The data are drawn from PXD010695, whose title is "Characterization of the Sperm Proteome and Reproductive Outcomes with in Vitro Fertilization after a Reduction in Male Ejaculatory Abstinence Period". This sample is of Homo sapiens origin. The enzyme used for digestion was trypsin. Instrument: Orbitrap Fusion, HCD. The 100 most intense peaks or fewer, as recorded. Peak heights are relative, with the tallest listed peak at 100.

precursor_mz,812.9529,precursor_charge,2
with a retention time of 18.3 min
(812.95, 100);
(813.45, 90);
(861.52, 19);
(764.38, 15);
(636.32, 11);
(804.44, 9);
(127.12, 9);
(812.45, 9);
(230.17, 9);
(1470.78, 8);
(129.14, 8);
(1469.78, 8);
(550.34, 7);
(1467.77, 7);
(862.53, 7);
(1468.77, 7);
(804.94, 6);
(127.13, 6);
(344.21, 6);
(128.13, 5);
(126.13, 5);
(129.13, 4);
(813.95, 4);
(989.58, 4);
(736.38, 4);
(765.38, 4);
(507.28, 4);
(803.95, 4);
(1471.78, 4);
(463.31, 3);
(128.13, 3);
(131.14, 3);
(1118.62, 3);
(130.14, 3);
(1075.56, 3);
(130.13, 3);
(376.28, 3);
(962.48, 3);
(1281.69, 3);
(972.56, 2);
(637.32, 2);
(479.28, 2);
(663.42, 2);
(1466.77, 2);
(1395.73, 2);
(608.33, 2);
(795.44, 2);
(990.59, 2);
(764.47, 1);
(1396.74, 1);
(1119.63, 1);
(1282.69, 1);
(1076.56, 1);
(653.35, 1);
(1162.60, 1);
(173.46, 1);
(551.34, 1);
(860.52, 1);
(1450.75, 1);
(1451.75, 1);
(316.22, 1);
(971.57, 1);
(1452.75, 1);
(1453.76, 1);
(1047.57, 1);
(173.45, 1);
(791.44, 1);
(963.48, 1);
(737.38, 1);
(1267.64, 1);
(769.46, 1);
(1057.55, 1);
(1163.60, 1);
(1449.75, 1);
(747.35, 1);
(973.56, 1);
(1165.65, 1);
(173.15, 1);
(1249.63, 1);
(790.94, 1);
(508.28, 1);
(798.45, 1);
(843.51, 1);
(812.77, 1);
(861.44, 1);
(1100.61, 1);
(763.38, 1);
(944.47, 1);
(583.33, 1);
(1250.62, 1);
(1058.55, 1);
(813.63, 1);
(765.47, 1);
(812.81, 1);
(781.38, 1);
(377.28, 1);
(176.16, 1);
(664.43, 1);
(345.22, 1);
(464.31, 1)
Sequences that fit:
#1 (+229.16)-NYEQPTISSK(+229.16), probability 99%
Modified residues: a TMT 6/10/11-plex tag on the N-terminus and a TMT 6/10/11-plex tag on K10 | Formula: C66[13C]8H119N15[15N]2O23 | Calculated monoisotopic mass: 1623.8874 Da | Share of listed intensity explained: 86% | Bonds covered: 9 of 9 | Protein match: Spermatogenesis-associated protein 6 (SPATA6, Q9NWH7) | Residues: 205-214 | Protein's organism: Homo sapiens | Measured neutral mass: 1623.891 Da
Fragment annotation: 812.95 p++ | 813.45 p++ isotope | 861.52 y6 | 764.38 b4 | 636.32 b3 | 804.44 p-NH3++ | 127.12 tag reporter | 230.17 whole tag | 129.14 tag reporter | 550.34 y3 | 862.53 y6 isotope | 804.94 p-NH3++ isotope | 127.13 tag reporter | 344.21 b1 | 128.13 tag reporter | 126.13 tag reporter | 129.13 tag reporter | 813.95 p++ 2nd isotope | 989.58 y7 | 736.38 a4 | 765.38 b4 isotope | 507.28 b2 | 803.95 p-H2O++ | 463.31 y2 | 128.13 tag reporter | 131.14 tag reporter | 1118.62 y8 | 130.14 tag reporter | 1075.56 b7 | 130.13 tag reporter | 376.28 y1 | 962.48 b6 | 1281.69 y9 | 972.56 y7-NH3 | 637.32 b3 isotope | 479.28 a2 | 663.42 y4 | 608.33 a3 | 990.59 y7 isotope | 764.47 y5 | 1119.63 y8 isotope | 1282.69 y9 isotope | 1076.56 b7 isotope | 1162.60 b8 | 551.34 y3 isotope | 316.22 a1 | 971.57 y7-H2O | 1047.57 a7 | 963.48 b6 isotope | 737.38 a4 isotope | 1057.55 b7-H2O | 1163.60 b8 isotope | 747.35 b4-NH3 | 973.56 y7-NH3 isotope | 1249.63 b9 | 508.28 b2 isotope | 843.51 y6-H2O | 1100.61 y8-H2O | 944.47 b6-H2O | 1250.62 b9 isotope | 1058.55 b7-H2O isotope | 765.47 y5 isotope | 377.28 y1 isotope | 664.43 y4 isotope | 345.22 b1 isotope | 464.31 y2 isotope